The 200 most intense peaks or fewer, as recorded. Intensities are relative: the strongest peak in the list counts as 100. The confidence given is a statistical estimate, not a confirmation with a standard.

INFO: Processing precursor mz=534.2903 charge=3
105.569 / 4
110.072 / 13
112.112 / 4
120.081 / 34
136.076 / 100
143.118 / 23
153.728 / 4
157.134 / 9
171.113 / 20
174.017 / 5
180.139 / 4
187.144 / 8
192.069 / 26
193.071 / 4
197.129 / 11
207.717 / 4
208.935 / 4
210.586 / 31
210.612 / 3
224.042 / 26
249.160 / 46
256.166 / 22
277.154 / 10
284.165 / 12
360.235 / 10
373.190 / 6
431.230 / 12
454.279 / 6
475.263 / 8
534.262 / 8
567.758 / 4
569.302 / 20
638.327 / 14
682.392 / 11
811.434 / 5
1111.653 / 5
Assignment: YLGIETLEIN(deam)GIHK (0.85)
Theoretical neutral mass: 1599.8508 Da
Mass error: -1.1 ppm
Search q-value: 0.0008
Protein: Transcription-repair-coupling factor (mfd, P37474)
Residues: 516-529
Species: Bacillus subtilis
Precursor neutral mass: 1599.849 Da
Order taken from the database: Y1-L2, G3-L7, G11-K14
Fragment annotation:
| m/z | ion |
|---|---|
| 454.28 | y4 |
| 569.30 | y5 |
| 682.39 | y6 |
| 811.43 | y7 |
| 277.15 | b2 |
| 249.16 | a2 |
| 143.12 | internal LG-CO |
| 171.11 | internal LG |
| 110.07 | immonium H |
| 136.08 | immonium Y |

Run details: The sample was sourced from Bacillus subtilis subsp. subtilis str. 168. Experimental condition: strain: 168. Enzyme: trypsin. Spectrometer: Q Exactive.